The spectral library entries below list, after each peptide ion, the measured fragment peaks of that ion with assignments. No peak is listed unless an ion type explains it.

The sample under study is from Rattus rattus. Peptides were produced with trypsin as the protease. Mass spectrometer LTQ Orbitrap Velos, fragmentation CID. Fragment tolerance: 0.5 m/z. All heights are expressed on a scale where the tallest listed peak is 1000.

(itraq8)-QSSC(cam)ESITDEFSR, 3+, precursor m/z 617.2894
mz 262.19 intensity 51 = y2
mz 409.32 intensity 98 = y3
mz 433.35 intensity 266 = b1
mz 468.91 intensity 60 = y8-H2O^2
mz 483.37 intensity 253 = b6-H2O^2
mz 520.27 intensity 80 = b2 or y4-H2O
mz 538.28 intensity 116 = y4
mz 539.90 intensity 451 = b7-H2O^2
mz 548.90 intensity 111 = b7^2
mz 589.37 intensity 78 = b3-H2O
mz 590.44 intensity 131 = b8-H2O^2 or b3-NH3
mz 653.36 intensity 369 = y5
mz 654.33 intensity 98 = y5 iso1
mz 721.53 intensity 146 = b10^2
mz 736.42 intensity 75 = y6-H2O
mz 754.44 intensity 1000 = y6
mz 755.44 intensity 290 = y6 iso1
mz 767.48 intensity 68 = b4
mz 795.08 intensity 161 = b11^2
mz 838.63 intensity 92 = b12^2
mz 867.51 intensity 75 = y7
mz 896.50 intensity 115 = b5
mz 897.50 intensity 37 = b5 iso1
mz 936.49 intensity 45 = y8-H2O
mz 954.56 intensity 65 = y8
mz 965.52 intensity 256 = b6-H2O
mz 983.51 intensity 122 = b6
mz 984.46 intensity 37 = b6 iso1
mz 1096.58 intensity 66 = b7
ID confidence: high

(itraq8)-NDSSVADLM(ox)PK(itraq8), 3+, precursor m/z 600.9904
mz 348.41 intensity 27 = y3^2
mz 419.31 intensity 38 = b1
mz 451.40 intensity 58 = y1
mz 534.40 intensity 37 = b2
mz 547.59 intensity 55 = y7^2
mz 548.39 intensity 1000 = y2
mz 549.36 intensity 184 = y2 iso1
mz 618.49 intensity 31 = b9-H2O^2
mz 695.64 intensity 38 = y3
mz 708.43 intensity 56 = b4
mz 807.64 intensity 61 = b5
mz 878.52 intensity 84 = b6
mz 879.55 intensity 26 = b6 iso1
mz 923.66 intensity 27 = y5
mz 993.65 intensity 118 = b7
mz 1106.79 intensity 40 = b8
mz 1253.61 intensity 37 = b9
ID confidence: high

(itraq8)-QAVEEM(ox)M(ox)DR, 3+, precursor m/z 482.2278
mz 158.15 intensity 109 = y1-NH3
mz 348.29 intensity 128 = y5-H2O^2
mz 357.34 intensity 102 = y5^2
mz 366.86 intensity 123 = b4^2
mz 421.75 intensity 379 = y6^2
mz 433.28 intensity 517 = b1
mz 434.42 intensity 100 = b1 iso1
mz 437.29 intensity 167 = y3
mz 504.30 intensity 1000 = b2
mz 505.30 intensity 144 = b2 iso1
mz 506.58 intensity 114 = y8^2
mz 584.23 intensity 252 = y4
mz 603.38 intensity 596 = b3
mz 604.40 intensity 124 = b3 iso1
mz 713.29 intensity 367 = y5
mz 714.29 intensity 103 = y5 iso1
mz 732.51 intensity 187 = b4
mz 842.33 intensity 675 = y6
mz 843.37 intensity 265 = y6 iso1
ID confidence: high

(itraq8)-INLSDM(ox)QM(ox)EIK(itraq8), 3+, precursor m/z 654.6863
mz 418.37 intensity 375 = b1
mz 451.40 intensity 1000 = y1
mz 452.42 intensity 114 = y1 iso1
mz 475.98 intensity 60 = y5-H2O^2
mz 532.33 intensity 219 = b2
mz 564.41 intensity 488 = y2
mz 565.41 intensity 74 = y2 iso1
mz 606.95 intensity 91 = y7-H2O^2
mz 615.78 intensity 53 = y7^2
mz 617.50 intensity 93 = a3
mz 626.50 intensity 180 = b8-H2O^2
mz 675.50 intensity 82 = y3-H2O
mz 691.14 intensity 159 = b9-H2O^2
mz 693.50 intensity 352 = y3
mz 694.52 intensity 79 = y3 iso1
mz 700.08 intensity 472 = b9^2
mz 732.50 intensity 150 = b4
mz 733.56 intensity 59 = b4 iso1
mz 756.65 intensity 221 = b10^2
mz 773.20 intensity 125 = y10^2
mz 840.55 intensity 110 = y4
mz 847.57 intensity 110 = b5
mz 994.58 intensity 98 = b6
mz 1122.61 intensity 114 = b7
mz 1123.62 intensity 62 = b7 iso1
ID confidence: high